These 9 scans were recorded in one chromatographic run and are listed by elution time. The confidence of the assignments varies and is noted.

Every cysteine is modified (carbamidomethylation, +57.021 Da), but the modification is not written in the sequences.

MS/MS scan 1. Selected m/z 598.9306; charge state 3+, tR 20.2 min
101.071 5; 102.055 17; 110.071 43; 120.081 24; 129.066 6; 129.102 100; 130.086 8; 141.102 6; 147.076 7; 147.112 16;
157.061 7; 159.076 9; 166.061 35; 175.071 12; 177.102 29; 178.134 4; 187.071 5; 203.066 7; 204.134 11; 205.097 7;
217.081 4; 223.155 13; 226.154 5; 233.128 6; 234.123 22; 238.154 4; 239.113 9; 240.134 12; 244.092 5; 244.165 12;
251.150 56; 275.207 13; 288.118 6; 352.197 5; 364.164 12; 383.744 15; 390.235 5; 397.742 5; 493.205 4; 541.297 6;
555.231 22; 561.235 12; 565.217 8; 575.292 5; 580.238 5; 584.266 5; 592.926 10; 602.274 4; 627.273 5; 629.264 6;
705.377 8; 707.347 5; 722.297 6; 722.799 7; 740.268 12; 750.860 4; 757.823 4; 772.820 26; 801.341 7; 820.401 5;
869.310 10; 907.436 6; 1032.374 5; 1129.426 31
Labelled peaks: [(147.112, "y1+"), (204.134, "y2+"), (364.164, "y3+"), (493.205, "y4+"), (580.238, "y5+"), (740.268, "y6+"), (869.310, "y7+"), (1032.374, "y8+"), (1129.426, "y9+"), (565.217, "y9++"), (629.264, "y10++"), (722.297, "y12++"), (772.820, "y13++"), (561.235, "y14+++"), (251.150, "b2+"), (352.197, "b3+"), (129.102, "y1-H2O+"), (130.086, "y1-NH3+"), (223.155, "a2+"), (592.926, "precursor-H2O+++"), (288.118, "internal-TGE"), (102.055, "E immonium"), (110.071, "H immonium"), (722.799, "y12++ 13C")]
ID: IHTGEKPYECSECGK (very likely, 85%)
Residues whose order the peaks leave open: G4-E5

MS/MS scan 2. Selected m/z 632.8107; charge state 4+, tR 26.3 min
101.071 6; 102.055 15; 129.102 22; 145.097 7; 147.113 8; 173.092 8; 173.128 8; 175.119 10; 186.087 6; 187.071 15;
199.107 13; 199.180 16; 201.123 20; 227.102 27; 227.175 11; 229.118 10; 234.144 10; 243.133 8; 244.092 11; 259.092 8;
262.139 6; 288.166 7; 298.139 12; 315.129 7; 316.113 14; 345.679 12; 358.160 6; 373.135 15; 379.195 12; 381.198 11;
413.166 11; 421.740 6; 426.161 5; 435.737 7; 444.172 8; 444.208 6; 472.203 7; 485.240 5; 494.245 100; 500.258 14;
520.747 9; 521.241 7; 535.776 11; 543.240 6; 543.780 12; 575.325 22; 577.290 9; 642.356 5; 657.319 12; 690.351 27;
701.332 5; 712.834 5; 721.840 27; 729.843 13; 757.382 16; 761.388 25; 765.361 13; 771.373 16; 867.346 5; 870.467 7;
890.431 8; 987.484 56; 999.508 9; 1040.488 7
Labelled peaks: [(175.119, "y1+"), (575.325, "y6+"), (288.166, "y6++"), (690.351, "y7+"), (345.679, "y7++"), (761.388, "y8+"), (381.198, "y8++"), (890.431, "y9+"), (987.484, "y10+"), (494.245, "y10++"), (543.780, "y11++"), (701.332, "y14++"), (729.843, "y15++"), (765.361, "y16++"), (129.102, "b2++"), (642.356, "b6+"), (757.382, "b7+"), (379.195, "b7++"), (870.467, "b8+"), (435.737, "b8++"), (999.508, "b9+"), (500.258, "b9++"), (535.776, "b10++"), (657.319, "b13++"), (721.840, "b14++"), (771.373, "b15++"), (485.240, "y10-H2O++"), (712.834, "b14-H2O++"), (186.087, "internal-GQ"), (187.071, "internal-AD"), (199.107, "internal-PE-CO"), (201.123, "internal-DL-CO"), (227.102, "internal-PE"), (229.118, "internal-DL"), (243.133, "internal-LE"), (244.092, "internal-GGE"), (259.092, "internal-EE"), (298.139, "internal-PEA"), (315.129, "internal-GQE"), (316.113, "internal-EAD"), (358.160, "internal-DLE"), (373.135, "internal-GGEE"), (413.166, "internal-PEAN[Deamidated]"), (444.172, "internal-QEAD"), (101.071, "Q immonium"), (102.055, "E immonium")]
ID: KKGQEADLEAGGEEVPEAN[Deamidated]GSAGKR (near certain, 99%)
Residues whose order the peaks leave open: G3-A6, G12-E13, G20-K24

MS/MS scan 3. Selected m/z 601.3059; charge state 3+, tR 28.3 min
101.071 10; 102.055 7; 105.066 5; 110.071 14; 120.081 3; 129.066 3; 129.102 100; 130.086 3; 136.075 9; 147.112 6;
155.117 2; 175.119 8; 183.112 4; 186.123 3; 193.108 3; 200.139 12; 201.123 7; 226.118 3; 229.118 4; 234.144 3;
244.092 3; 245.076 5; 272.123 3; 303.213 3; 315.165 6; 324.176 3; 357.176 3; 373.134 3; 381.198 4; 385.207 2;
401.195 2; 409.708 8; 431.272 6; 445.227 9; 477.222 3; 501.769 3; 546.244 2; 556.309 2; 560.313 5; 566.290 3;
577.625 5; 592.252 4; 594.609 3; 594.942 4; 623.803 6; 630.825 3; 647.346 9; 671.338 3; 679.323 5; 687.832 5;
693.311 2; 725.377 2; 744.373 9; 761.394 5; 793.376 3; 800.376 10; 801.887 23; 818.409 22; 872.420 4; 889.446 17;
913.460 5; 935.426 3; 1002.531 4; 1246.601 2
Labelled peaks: [(147.112, "y1+"), (303.213, "y2+"), (431.272, "y3+"), (560.313, "y4+"), (647.346, "y5+"), (324.176, "y5++"), (761.394, "y6+"), (381.198, "y6++"), (818.409, "y7+"), (409.708, "y7++"), (889.446, "y8+"), (445.227, "y8++"), (1002.531, "y9+"), (501.769, "y9++"), (566.290, "y10++"), (1246.601, "y11+"), (623.803, "y11++"), (687.832, "y12++"), (744.373, "y13++"), (801.887, "y14++"), (577.625, "y15+++"), (200.139, "b2+"), (315.165, "b3+"), (556.309, "b5+"), (671.338, "b6+"), (800.376, "b7+"), (913.460, "b8+"), (129.102, "y1-H2O+"), (130.086, "y1-NH3+"), (401.195, "y7-NH3++"), (872.420, "y8-NH3+"), (679.323, "y12-NH3++"), (793.376, "y14-NH3++"), (183.112, "b2-NH3+"), (129.066, "internal-AG"), (201.123, "internal-DL-CO"), (229.118, "internal-DL"), (244.092, "internal-QD"), (245.076, "internal-DE"), (357.176, "internal-DLQ"), (373.134, "internal-QDE"), (101.071, "Q immonium"), (102.055, "E immonium")]
ID: AKDLQDELAGNSEQRK (near certain, 99%)
Residues whose order the peaks leave open: none

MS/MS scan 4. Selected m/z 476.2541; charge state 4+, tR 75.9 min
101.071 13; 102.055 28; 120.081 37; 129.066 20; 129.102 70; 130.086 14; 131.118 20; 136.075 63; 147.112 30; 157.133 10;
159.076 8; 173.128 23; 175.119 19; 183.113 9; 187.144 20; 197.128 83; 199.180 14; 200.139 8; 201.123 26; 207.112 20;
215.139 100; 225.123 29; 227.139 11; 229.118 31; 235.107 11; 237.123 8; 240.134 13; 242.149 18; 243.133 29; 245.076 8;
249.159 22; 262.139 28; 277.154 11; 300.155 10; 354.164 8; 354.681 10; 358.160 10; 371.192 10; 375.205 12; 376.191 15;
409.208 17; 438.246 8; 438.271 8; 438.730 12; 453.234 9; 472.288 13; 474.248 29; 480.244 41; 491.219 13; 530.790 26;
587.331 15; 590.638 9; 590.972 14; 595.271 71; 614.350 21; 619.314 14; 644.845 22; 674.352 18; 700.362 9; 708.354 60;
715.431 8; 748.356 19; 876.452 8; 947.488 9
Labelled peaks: [(175.119, "y1+"), (376.191, "y3+"), (491.219, "y4+"), (619.314, "y5+"), (207.112, "y5+++"), (748.356, "y6+"), (876.452, "y7+"), (438.730, "y7++"), (947.488, "y8+"), (474.248, "y8++"), (530.790, "y9++"), (587.331, "y10++"), (644.845, "y11++"), (242.149, "b2+"), (371.192, "b3+"), (700.362, "y12-H2O++"), (225.123, "b2-NH3+"), (354.164, "b3-NH3+"), (358.160, "internal-LED"), (101.071, "Q immonium"), (102.055, "E immonium")]
ID: IQELEDLLAKEKDNSR via the M+1 peak (very likely, 90%)
Residues whose order the peaks leave open: I1-Q2, L4-E5, N14-S15

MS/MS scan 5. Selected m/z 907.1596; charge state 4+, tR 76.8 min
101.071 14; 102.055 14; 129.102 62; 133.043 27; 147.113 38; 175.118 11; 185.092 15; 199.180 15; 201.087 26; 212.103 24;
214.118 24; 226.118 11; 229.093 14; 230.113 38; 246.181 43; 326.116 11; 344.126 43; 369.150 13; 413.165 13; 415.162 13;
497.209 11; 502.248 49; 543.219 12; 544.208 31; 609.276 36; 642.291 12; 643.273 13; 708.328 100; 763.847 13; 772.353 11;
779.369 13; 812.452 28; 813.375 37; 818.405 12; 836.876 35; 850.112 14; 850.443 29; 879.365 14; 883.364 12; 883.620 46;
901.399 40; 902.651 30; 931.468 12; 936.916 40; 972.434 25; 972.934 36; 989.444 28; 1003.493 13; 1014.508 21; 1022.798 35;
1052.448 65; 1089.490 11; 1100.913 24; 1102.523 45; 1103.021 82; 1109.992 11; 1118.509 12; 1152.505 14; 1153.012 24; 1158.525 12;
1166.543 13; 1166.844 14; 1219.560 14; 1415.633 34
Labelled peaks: [(175.118, "y1+"), (818.405, "y7+"), (1003.493, "y9+"), (502.248, "y9++"), (1118.509, "y10+"), (1415.633, "y13+"), (708.328, "y13++"), (772.353, "y14++"), (836.876, "y15++"), (901.399, "y16++"), (936.916, "y17++"), (972.434, "y18++"), (1052.448, "y19++"), (1152.505, "y21++"), (230.113, "b2+"), (763.847, "y14-NH3++"), (212.103, "b2-H2O+"), (344.126, "b3-NH3+"), (415.162, "b4-NH3+"), (543.219, "b5-H2O+"), (544.208, "b5-NH3+"), (642.291, "b6-H2O+"), (643.273, "b6-NH3+"), (101.071, "a1+"), (902.651, "precursor-NH3++++"), (201.087, "internal-AE"), (226.118, "internal-QP"), (413.165, "internal-PAED"), (102.055, "E immonium"), (133.043, "C(cam) immonium"), (972.934, "y18++ 13C"), (1153.012, "y21++ 13C")]
ID: QTMAEVFEKEQSICAAEEQPAEDGQGETNKNR via the M+1 peak (very likely, 90%)
Residues whose order the peaks leave open: Q1-T2, M3-Q11, S12-I13, P20-E22, G24-Q25, G26-N31

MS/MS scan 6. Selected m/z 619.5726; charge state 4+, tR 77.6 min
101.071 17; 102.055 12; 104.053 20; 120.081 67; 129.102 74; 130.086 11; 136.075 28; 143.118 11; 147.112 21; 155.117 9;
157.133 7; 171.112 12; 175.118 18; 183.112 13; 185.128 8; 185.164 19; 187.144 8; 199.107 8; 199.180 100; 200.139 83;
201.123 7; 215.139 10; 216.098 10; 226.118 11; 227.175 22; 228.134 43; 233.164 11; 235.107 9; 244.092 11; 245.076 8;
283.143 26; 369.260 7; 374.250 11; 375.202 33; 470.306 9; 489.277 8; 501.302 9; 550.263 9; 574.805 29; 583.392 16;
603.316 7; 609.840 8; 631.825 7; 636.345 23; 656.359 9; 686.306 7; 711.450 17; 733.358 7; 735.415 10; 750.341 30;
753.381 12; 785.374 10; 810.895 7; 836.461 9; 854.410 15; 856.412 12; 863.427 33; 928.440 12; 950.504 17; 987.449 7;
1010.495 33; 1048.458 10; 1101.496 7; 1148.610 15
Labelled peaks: [(175.118, "y1+"), (374.250, "y3+"), (489.277, "y4+"), (636.345, "y5+"), (735.415, "y6+"), (836.461, "y7+"), (950.504, "y8+"), (1148.610, "y10+"), (574.805, "y10++"), (733.358, "y13++"), (227.175, "b2+"), (199.180, "a2+"), (244.092, "internal-GDA"), (101.071, "Q immonium"), (104.053, "M immonium"), (120.081, "F immonium")]
ID: LIGDAAKNQVAMN[Deamidated]PTNTVFDAKR (toss-up, 40%); alternatively LIGDAAKN[Deamidated]QVAMNPTNTVFDAKR (long shot, 30%); alternatively LIGDAAKNQ[Deamidated]VAMNPTNTVFDAKR (long shot, 15%)
The peaks do not settle the modification site.

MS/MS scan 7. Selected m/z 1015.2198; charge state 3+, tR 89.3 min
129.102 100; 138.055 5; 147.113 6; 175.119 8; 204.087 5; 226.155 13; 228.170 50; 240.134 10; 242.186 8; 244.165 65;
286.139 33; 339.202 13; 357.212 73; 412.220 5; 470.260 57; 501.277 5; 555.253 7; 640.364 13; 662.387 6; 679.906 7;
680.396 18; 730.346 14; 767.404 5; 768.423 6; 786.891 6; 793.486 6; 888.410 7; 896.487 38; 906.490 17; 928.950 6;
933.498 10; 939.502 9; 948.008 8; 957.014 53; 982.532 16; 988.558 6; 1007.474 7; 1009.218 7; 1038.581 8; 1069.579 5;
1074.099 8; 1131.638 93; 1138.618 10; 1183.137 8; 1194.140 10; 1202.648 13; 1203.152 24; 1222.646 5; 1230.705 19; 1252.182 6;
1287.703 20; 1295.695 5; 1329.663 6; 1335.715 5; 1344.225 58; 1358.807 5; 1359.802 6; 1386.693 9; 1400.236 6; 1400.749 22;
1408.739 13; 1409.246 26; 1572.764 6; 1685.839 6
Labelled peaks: [(147.113, "y1+"), (244.165, "y2+"), (470.260, "y4+"), (680.396, "y6+"), (906.490, "y8+"), (1131.638, "y10+"), (1230.705, "y11+"), (1358.807, "y12+"), (679.906, "y12++"), (1038.581, "y19++"), (1074.099, "y20++"), (1138.618, "y21++"), (1202.648, "y22++"), (1252.182, "y23++"), (1295.695, "y24++"), (1344.225, "y25++"), (896.487, "y25+++"), (1408.739, "y26++"), (939.502, "y26+++"), (228.170, "b2+"), (357.212, "b3+"), (640.364, "b6+"), (768.423, "b7+"), (730.346, "b14++"), (1572.764, "b15+"), (786.891, "b15++"), (957.014, "b18++"), (1069.579, "b20++"), (1287.703, "b24++"), (1400.749, "b26++"), (129.102, "y1-H2O+"), (226.155, "y2-H2O+"), (662.387, "y6-H2O+"), (1194.140, "y22-NH3++"), (1335.715, "y25-NH3++"), (1400.236, "y26-NH3++"), (339.202, "b3-H2O+"), (948.008, "b18-H2O++"), (1222.646, "b23-NH3++"), (1009.218, "precursor-H2O+++"), (242.186, "internal-LK"), (412.220, "internal-PSVQ"), (1203.152, "y22++ 13C"), (1359.802, "y12+ 13C"), (1409.246, "y26++ 13C")]
ID: VKEPSVQEATSTSDILKVPKPEPIPEPK (near certain, 99%)
Residues whose order the peaks leave open: V1-K2, T10-D14, P19-K20, P21-E22, P23-I24, P25-E26

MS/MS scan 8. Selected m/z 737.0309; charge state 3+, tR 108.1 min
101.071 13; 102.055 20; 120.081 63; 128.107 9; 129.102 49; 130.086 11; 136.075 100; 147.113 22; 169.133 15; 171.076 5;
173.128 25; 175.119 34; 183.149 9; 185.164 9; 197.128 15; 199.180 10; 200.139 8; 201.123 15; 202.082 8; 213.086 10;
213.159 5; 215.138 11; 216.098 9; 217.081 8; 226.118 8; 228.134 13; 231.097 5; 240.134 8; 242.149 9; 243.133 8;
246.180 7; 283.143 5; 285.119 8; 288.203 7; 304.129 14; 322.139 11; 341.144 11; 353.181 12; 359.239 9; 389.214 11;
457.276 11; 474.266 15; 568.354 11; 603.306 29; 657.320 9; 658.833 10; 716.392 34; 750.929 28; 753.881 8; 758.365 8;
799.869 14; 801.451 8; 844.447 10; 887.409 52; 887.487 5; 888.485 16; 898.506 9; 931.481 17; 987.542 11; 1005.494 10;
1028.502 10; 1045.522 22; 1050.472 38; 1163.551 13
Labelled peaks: [(175.119, "y1+"), (288.203, "y2+"), (359.239, "y3+"), (474.266, "y4+"), (603.306, "y5+"), (716.392, "y6+"), (844.447, "y7+"), (931.481, "y8+"), (1045.522, "y9+"), (657.320, "b5+"), (758.365, "b6+"), (887.409, "b7+"), (1050.472, "b8+"), (1163.551, "b9+"), (1028.502, "y9-NH3+"), (101.071, "Q immonium"), (102.055, "E immonium"), (136.075, "Y immonium")]
ID: RLEEETEYLNSQLEDAIR via the M+1 peak (very likely, 90%)
Residues whose order the peaks leave open: R1-E5

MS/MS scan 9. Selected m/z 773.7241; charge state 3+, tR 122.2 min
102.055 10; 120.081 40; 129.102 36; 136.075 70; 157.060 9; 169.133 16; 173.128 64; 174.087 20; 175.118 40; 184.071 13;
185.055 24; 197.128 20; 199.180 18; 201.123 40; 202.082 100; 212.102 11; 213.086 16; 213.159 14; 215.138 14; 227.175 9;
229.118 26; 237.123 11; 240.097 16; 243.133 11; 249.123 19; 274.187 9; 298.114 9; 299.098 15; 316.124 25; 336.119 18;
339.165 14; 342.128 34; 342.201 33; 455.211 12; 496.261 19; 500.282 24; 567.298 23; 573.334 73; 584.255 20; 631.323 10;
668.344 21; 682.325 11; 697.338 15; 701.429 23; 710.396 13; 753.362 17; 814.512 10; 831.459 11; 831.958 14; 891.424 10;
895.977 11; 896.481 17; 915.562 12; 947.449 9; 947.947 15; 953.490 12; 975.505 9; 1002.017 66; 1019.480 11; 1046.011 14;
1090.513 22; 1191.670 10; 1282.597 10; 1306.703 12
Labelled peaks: [(175.118, "y1+"), (573.334, "y5+"), (701.429, "y6+"), (814.512, "y7+"), (915.562, "y8+"), (1191.670, "y10+"), (1306.703, "y11+"), (710.396, "y12++"), (831.459, "y14++"), (895.977, "y15++"), (953.490, "y16++"), (1002.017, "y17++"), (668.344, "y17+++"), (202.082, "b2+"), (316.124, "b3+"), (184.071, "b2-H2O+"), (185.055, "b2-NH3+"), (298.114, "b3-H2O+"), (299.098, "b3-NH3+"), (174.087, "a2+"), (342.128, "internal-PDE"), (455.211, "internal-PDEI"), (584.255, "internal-PDEIE"), (697.338, "internal-PDEIEI"), (102.055, "E immonium"), (120.081, "F immonium"), (831.958, "y14++ 13C"), (896.481, "y15++ 13C")]
ID: NSNPDEIEIDFETLKPSTLR via the M+1 peak (very likely, 90%)
Residues whose order the peaks leave open: N1-S2, I7-E8, F11-E12, P16-L19

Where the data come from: The origin of the sample is Homo sapiens. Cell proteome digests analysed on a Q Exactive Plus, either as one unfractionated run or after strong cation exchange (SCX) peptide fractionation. Sample conditions: method: strong cation exchange fractionation; extract: strong cation exchange peptide fraction; fraction: SCX fraction 5. Enzymatic digestion was performed using trypsin. The fragmentation method was HCD.